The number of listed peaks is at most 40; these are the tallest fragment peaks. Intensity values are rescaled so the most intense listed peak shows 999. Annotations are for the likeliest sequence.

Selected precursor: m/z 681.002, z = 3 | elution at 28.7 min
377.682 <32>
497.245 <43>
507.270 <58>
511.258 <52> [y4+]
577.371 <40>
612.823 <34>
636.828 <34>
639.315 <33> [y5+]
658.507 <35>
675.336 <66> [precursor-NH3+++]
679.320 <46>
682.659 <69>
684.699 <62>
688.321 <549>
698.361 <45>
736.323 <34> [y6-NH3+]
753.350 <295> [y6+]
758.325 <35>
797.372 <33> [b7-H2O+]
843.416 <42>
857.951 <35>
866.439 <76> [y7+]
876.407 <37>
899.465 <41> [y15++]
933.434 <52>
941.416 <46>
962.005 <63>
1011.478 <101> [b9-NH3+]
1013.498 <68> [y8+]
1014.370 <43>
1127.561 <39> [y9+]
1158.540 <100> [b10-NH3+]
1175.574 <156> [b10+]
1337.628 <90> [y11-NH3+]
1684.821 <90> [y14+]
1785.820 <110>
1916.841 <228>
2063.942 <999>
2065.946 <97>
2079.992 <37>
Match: ENLSDKQVNFINQNSYK, probability 99%
Molecular formula: C88H137N25O31
Calculated monoisotopic mass: 2039.9912 Da
Backbone bonds with an ion: 8 of 16
Protein match: Alpha-glycosyltransferase-like protein Glycosyltransferase family 4 (Fjoh_0338, A5FN53)
Position in protein: 45-61
Organism: Flavobacterium johnsoniae
Order not shown by the fragments: E1-N2, S4-V8, N14-K17

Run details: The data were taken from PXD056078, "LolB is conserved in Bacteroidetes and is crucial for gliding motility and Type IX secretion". Sample from Flavobacterium johnsoniae. Protease for the digest: trypsin. The spectra were recorded on timsTOF Pro.